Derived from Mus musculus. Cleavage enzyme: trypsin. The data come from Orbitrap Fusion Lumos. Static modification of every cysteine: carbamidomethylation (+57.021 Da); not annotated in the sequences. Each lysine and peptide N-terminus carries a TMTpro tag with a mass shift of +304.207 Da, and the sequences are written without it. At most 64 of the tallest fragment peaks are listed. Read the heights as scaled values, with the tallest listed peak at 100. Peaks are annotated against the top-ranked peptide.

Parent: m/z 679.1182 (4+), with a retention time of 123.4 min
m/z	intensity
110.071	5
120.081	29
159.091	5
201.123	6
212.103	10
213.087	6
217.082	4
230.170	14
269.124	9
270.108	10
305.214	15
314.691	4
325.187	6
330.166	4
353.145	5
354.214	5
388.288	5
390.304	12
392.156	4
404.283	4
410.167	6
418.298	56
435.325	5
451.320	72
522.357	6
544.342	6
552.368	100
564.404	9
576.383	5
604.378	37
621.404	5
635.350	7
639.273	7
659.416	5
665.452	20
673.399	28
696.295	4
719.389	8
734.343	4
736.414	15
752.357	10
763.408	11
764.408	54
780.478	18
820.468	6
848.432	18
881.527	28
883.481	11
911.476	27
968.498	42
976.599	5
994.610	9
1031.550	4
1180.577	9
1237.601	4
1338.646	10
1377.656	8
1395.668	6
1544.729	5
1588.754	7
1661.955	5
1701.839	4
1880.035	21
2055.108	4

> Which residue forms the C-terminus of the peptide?
Lysine, written K.

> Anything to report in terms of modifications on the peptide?
No modifications to list.

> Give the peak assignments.
y1 = 451.320; y2 = 552.368; y3 = 665.452; y4 = 780.478; y5 = 881.527; y6 = 994.610; b1 = 418.298; b2 = 604.378; b3 = 764.408; b4 = 911.476; b5 = 968.498; b7 = 1180.577; b8 = 1237.601; b9 = 1338.646; b10 = 1395.668; y6-18 = 976.599; b10-18 = 1377.656; b12-18 = 1588.754; b13-18 = 1701.839; a1 = 390.304; a2 = 576.383; a3 = 736.414; a4 = 883.481; PN internal = 212.103; PD internal = 213.087; TD internal = 217.082; GPN internal = 269.124; GPD internal = 270.108; PNI internal = 325.187; LTD internal = 330.166; F immonium = 120.081; W immonium = 159.091; tag ion = 305.214

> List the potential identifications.
IWCFGPDGTGPNILTDITK, 99%

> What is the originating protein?
Elongation factor 2 (Eef2, P58252), residues 649 to 667.

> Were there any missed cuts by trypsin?
None.